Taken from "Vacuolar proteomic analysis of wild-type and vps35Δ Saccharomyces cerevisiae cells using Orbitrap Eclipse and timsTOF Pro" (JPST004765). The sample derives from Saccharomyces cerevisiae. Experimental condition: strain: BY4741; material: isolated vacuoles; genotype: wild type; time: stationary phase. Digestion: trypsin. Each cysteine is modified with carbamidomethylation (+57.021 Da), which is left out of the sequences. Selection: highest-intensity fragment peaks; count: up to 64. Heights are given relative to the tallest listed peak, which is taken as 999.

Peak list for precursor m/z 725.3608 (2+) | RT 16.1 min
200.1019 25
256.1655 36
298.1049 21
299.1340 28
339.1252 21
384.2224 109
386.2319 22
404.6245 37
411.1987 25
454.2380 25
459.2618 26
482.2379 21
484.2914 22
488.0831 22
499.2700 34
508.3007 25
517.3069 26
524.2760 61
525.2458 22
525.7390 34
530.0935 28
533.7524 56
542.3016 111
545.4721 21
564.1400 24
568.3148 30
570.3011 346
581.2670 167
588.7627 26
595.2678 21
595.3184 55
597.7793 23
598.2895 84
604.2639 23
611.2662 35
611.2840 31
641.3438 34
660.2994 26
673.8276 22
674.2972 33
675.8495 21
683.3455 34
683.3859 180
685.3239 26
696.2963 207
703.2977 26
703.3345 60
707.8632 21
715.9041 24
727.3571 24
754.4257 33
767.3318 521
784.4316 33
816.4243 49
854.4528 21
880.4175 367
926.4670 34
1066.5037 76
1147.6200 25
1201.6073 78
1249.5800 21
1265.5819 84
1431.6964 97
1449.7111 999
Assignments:
m/z 200.1019: int. AQ
m/z 256.1655: b3
m/z 384.2224: b4
m/z 533.7524: y9++
m/z 570.3011: b5
m/z 581.2670: y5
m/z 597.7793: y10++
m/z 660.2994: y12-NH3++
m/z 683.3859: b6
m/z 696.2963: y6
m/z 703.3345: y7-CH4SO
m/z 754.4257: b7
m/z 767.3318: y7
m/z 880.4175: y8
m/z 926.4670: b9
m/z 1066.5037: y9
m/z 1265.5819: y11
m/z 1449.7111: precursor
Peptide: LAAQWLADGTM(ox)TR [firm]
PTMs: oxidation on M11
Elemental formula: C62H100N18O20S
Intensity explained: 68%